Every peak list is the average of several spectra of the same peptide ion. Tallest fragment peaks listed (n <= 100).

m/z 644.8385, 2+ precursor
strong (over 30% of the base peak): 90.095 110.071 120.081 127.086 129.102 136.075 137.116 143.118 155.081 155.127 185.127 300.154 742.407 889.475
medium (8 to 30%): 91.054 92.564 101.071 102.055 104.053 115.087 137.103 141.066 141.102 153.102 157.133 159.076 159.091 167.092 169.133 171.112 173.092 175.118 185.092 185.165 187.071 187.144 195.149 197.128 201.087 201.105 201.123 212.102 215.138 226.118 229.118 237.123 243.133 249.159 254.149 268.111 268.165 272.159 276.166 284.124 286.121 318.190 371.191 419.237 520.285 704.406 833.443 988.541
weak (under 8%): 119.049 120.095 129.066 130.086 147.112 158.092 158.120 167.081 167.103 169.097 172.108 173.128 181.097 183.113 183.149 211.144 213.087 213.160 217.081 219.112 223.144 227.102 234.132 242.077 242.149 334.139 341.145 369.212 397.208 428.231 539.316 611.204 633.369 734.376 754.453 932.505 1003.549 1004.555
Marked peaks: 155.127 y1 +K(+8.01); 318.190 y2 +Y; 419.237 y3 +T; 520.285 y4 +T; 633.369 y5 +L; 704.406 y6 +A; 833.443 y7 +E; 1003.549 y9 +GL; 155.081 b2 +GP; 286.121 b3 +M; 137.116 y1-18; 268.111 b3-18; 127.086 a2; 300.154 internal GLE; 371.191 internal GLEA; 102.055 E immonium; 104.053 M immonium; 136.075 Y immonium; 1004.555 y9 isotope
Top candidate: GPMGLEALTTYK(+8.01) (99%)
Backbone bonds with an ion: 9 of 11
Protein: Gamma-glutamyl phosphate reductase (proA, P07004)
Residues: 395-406
Protein's organism: Escherichia coli

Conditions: The sample was taken from Escherichia coli. Fragmentation by HCD.